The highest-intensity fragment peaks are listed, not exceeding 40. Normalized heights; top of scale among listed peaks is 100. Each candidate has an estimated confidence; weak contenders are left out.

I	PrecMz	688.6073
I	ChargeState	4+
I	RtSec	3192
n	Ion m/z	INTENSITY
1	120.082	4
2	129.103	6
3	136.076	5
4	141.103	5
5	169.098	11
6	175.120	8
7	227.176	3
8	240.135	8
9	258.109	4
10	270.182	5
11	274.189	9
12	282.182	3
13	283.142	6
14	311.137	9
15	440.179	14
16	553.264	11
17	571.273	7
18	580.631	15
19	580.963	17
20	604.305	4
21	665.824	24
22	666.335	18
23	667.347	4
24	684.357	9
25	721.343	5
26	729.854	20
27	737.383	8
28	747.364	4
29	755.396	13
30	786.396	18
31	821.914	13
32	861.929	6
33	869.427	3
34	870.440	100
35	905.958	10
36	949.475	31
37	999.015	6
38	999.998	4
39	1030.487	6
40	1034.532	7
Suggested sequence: EAGAELLAVSAPALQGSRPGETEENVR 0.99
Modified residues: none; Molecular formula: C115H191N35O43; Calculated monoisotopic mass: 2750.3835 Da; Mass error: +6.0 ppm; Matched intensity: 92%; Backbone bonds with an ion: 15 of 26; Precursor neutral mass: 2750.400 Da
Peak labels: 870.44 [y16 2+], 949.48 [y18 2+], 665.82 [y12 2+], 729.85 [y13 2+], 786.40 [y14 2+], 666.34 [y19 3+], 580.96 [y16 3+ iso1], 580.63 [y16 3+], 440.18 [b5-H2O], 755.40 [b8], 821.91 [y15 2+], 553.26 [b6-H2O], 169.10 [int AP], 905.96 [y17 2+], 274.19 [y2], 684.36 [b7], 311.14 [b4-H2O], 240.14 [int APA], 175.12 [y1], 737.38 [b8-H2O], 1034.53 [y20 2+], 571.27 [b6], 861.93 [y16-NH3 2+], 999.02 [y19 2+], 1030.49 [y9], 721.34 [y13-NH3 2+], 141.10 [int AP-CO], 258.11 [b3], 604.31 [y17 3+], 747.36 [y6], 227.18 [int LL], 282.18 [int PAL]

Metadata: The sample was taken from Homo sapiens. The protein sample was treated with trypsin for digestion. Fragmentation was carried out by HCD.